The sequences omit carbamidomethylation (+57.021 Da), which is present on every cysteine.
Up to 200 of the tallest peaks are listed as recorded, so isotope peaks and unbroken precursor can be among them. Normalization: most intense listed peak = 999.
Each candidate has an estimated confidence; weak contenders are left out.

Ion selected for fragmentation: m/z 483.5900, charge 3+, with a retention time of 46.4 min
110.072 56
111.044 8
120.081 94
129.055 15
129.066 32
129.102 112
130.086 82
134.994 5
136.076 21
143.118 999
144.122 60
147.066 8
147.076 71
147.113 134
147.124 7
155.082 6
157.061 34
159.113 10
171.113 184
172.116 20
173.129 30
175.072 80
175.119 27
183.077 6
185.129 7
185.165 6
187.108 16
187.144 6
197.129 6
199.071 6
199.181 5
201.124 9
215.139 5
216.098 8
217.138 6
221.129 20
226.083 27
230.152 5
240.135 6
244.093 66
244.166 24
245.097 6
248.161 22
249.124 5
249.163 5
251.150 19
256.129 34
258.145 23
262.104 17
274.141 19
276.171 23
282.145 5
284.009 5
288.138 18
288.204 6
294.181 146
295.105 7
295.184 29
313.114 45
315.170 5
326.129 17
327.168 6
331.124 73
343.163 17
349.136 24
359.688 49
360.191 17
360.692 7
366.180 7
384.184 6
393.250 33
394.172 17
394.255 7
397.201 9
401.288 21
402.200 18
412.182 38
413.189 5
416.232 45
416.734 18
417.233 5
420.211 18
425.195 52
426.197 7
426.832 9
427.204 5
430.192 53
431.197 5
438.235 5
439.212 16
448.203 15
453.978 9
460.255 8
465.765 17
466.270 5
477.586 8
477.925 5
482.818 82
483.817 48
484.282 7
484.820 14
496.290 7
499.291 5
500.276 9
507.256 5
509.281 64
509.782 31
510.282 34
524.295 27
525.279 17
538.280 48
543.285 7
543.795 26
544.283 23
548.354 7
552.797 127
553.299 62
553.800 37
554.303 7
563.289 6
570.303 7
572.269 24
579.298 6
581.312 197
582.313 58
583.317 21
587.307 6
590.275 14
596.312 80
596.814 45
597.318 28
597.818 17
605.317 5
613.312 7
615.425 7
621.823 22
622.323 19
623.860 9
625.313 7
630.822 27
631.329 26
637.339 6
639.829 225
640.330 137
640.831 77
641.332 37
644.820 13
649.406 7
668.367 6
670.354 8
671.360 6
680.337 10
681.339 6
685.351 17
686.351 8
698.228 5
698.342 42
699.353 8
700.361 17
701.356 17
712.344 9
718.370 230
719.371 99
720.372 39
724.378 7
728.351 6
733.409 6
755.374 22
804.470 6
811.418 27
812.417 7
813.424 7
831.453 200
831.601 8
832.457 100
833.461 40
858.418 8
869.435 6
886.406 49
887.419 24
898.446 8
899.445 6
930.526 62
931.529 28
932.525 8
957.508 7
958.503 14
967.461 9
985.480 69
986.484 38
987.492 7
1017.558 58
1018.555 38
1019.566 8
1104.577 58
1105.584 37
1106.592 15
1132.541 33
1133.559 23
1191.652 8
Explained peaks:
y1: 147.11
y2: 294.18
y3: 393.25
y3^2: 197.13
y4: 524.30
y5: 581.31
y6: 718.37
y6^2: 359.69
y7: 831.45
y7^2: 416.23
y8: 930.53
y8^2: 465.77
y9: 1017.56
y9^2: 509.28
y10: 1104.58
y10^2: 552.80
y11^2: 596.31
y12^2: 639.83
b2: 171.11
b3: 258.15
y1-H2O: 129.10
y1-NH3: 130.09
y2-H2O: 276.17
y9-H2O^2: 500.28
y10-H2O^2: 543.80
y10-NH3^2: 544.28
y11-H2O^2: 587.31
y12-H2O^2: 630.82
b3-H2O: 240.14
b4-H2O: 327.17
a2: 143.12
a3: 230.15
precursor-H2O^3: 477.59
int. SS-CO: 147.08
int. SS-H2O: 157.06
int. SV-CO: 159.11
int. IS-CO: 173.13
int. SS: 175.07
int. SV: 187.11
int. IS: 201.12
int. SSS-H2O: 244.09
int. LH: 251.15
int. SSV-H2O: 256.13
int. SSS: 262.10
int. SSV: 274.14
int. GMV: 288.14
int. HGM: 326.13
int. SSSS: 349.14
int. HGMV: 425.20
int. LHGM: 439.21
imm(H): 110.07
imm(F): 120.08
a2 13C: 144.12
b2 13C: 172.12
int. SSS-H2O 13C: 245.10
y2 13C: 295.18
y6^2 13C: 360.19
y6^2 13C2: 360.69
y3 13C: 394.26
y7^2 13C: 416.73
y7^2 13C2: 417.23
int. HGMV 13C: 426.20
y8^2 13C: 466.27
precursor-H2O^3 13C: 477.93
y9^2 13C: 509.78
y9^2 13C2: 510.28
y10^2 13C: 553.30
y10^2 13C2: 553.80
y10^2 13C3: 554.30
y5 13C: 582.31
y5 13C2: 583.32
y11^2 13C: 596.81
y11^2 13C2: 597.32
y11^2 13C3: 597.82
y12-H2O^2 13C: 631.33
y12^2 13C: 640.33
y12^2 13C2: 640.83
y12^2 13C3: 641.33
y6 13C: 719.37
y6 13C2: 720.37
y7 13C: 832.46
y7 13C2: 833.46
y8 13C: 931.53
y8 13C2: 932.53
y9 13C: 1018.56
y9 13C2: 1019.57
y10 13C: 1105.58
y10 13C2: 1106.59
Possible peptides:
1) GISSSSVLHGMVFK [secure, 99%]
Modifications: none
Backbone bonds with an ion: 12 of 13
Protein match: T-complex protein 1 subunit theta (CCT8, P50990)
Residues: 211-224
Species: Homo sapiens
Measured neutral mass: 1447.748 Da

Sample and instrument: Source species: Homo sapiens. These are HCD spectra.